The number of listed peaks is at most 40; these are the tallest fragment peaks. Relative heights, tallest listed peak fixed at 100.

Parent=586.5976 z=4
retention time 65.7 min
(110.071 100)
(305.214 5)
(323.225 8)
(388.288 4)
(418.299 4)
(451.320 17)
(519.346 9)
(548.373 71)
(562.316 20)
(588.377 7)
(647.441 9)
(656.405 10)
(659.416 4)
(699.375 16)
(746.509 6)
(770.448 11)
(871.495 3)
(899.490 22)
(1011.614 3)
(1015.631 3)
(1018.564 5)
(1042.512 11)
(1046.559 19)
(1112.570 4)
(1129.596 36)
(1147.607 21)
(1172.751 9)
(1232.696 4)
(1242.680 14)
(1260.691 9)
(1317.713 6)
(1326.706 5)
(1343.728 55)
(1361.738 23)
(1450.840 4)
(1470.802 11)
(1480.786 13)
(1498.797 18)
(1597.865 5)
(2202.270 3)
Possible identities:
1) [TMTpro]-LTHNEFTITHVVVPK[TMTpro] (near certain, 99%)
Mods: a TMTpro tag on the N-terminus and a TMTpro tag on K15
Formula: C96[13C]14H177N23[15N]4O28
Calculated mass: 2342.3607 Da
Error: +0.2 ppm
Backbone bonds with an ion: 14 of 14
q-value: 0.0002
Protein match: AMSH-like protease (Stambpl1, M0RA63)
Residues: 314-328
Organism: Rattus norvegicus
Observed mass: 2342.361 Da
Matched peaks: y1 (451.32); y2 (548.37); y3 (647.44); y4 (746.51); b1 (418.30); b2 (519.35); b3 (656.41); b4 (770.45); b5 (899.49); b6 (1046.56); b7 (1147.61); b8 (1260.69); b9 (1361.74); b10 (1498.80); b11 (1597.87); b7-18 (1129.60); b8-18 (1242.68); b9-18 (1343.73); b10-18 (1480.79); a5 (871.50); a6 (1018.56); a8 (1232.70); a10 (1470.80); imm(H) (110.07); intact tag (305.21)

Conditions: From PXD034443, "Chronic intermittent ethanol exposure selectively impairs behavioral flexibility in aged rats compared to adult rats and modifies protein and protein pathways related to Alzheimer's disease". The material is from Rattus norvegicus. Experimental condition: material: hippocampus; time: young adult (8 weeks old at start); tmt mix: ethanol gavage and water gavage rats; fraction: 12. The peptides come from proteins digested with trypsin. MS used: Q Exactive HF.